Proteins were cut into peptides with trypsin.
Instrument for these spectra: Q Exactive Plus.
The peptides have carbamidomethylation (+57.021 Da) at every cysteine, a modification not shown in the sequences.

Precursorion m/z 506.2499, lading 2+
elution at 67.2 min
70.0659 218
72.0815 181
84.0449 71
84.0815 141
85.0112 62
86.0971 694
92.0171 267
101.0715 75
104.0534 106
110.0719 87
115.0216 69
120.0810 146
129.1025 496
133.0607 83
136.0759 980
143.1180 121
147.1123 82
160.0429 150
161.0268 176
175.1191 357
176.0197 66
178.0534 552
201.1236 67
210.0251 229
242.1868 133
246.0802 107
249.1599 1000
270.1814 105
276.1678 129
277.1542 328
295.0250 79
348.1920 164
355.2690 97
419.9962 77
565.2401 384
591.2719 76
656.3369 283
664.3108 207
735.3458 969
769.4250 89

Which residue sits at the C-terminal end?
Arginine, written R.

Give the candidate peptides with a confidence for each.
{"YIAVGSMDR": 0.99}

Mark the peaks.
m/z 175.1191: y1
m/z 565.2401: y5
m/z 664.3108: y6
m/z 735.3458: y7
m/z 277.1542: b2
m/z 348.1920: b3
m/z 249.1599: a2
m/z 72.0815: V immonium
m/z 86.0971: L/I immonium
m/z 104.0534: M immonium
m/z 136.0759: Y immonium

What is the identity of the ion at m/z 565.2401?
m/z 565.2401 is labelled y5, which refers to the last 5 residues (GSMDR), charge 1+.